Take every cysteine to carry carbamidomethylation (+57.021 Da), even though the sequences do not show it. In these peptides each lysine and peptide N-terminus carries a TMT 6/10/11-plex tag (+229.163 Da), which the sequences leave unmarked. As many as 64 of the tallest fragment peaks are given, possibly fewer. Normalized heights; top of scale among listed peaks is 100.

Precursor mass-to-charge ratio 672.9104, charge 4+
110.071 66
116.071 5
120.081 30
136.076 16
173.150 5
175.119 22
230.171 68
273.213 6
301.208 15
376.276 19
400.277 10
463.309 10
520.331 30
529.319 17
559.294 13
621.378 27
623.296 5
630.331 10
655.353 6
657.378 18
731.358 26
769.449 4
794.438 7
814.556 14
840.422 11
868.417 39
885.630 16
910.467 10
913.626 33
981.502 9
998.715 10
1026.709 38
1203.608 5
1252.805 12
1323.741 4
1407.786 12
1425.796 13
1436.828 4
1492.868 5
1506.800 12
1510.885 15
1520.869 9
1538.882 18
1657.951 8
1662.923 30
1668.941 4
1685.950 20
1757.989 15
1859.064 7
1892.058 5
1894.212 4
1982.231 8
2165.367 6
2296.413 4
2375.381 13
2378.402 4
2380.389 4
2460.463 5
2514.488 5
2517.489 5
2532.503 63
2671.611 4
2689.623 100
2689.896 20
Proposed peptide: AVGKVIPELNGKLTGMAFR
Chance of being right: 99%
Modifications: only the fixed ones
Elemental formula: C114[13C]12H213N28[15N]3O30S
Mass error: -0.2 ppm
Bond coverage: 11 of 18
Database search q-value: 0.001
Source protein: Glyceraldehyde-3-phosphate dehydrogenase (GAPDH, P04406)
Residues the ladder does not order: G3-K4, P7-E8, N10-K12, L13-G15, A17-F18
Peak annotations: 175.119 -> y1, 1323.741 -> y10, 1436.828 -> y11, 1662.923 -> y13, 301.208 -> b1, 400.277 -> b2, 814.556 -> b4, 913.626 -> b5, 1026.709 -> b6, 1252.805 -> b8, 1894.212 -> b12, 2165.367 -> b15, 2296.413 -> b16, 1757.989 -> y14-H2O, 273.213 -> a1, 885.630 -> a5, 998.715 -> a6, 120.081 -> imm. F, 230.171 -> cleaved tag

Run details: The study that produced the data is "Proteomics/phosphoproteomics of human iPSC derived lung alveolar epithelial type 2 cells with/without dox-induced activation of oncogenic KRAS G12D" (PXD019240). Taxon: Homo sapiens. Sample details: strain: iPSC line with NKX2-1 GFP and SFTPC tdTomato reporters; material: iPSC-derived alveolar epithelial type 2 cells; genotype: doxycycline-inducible KRAS G12D in AAVS1; extract: whole proteome; tmt mix: doxycycline vs vehicle. Peptides were generated by digestion with trypsin. Tandem mass spectra were obtained on Q Exactive HF-X. Fragments with a clear isotope pattern were recalculated as singly charged ions.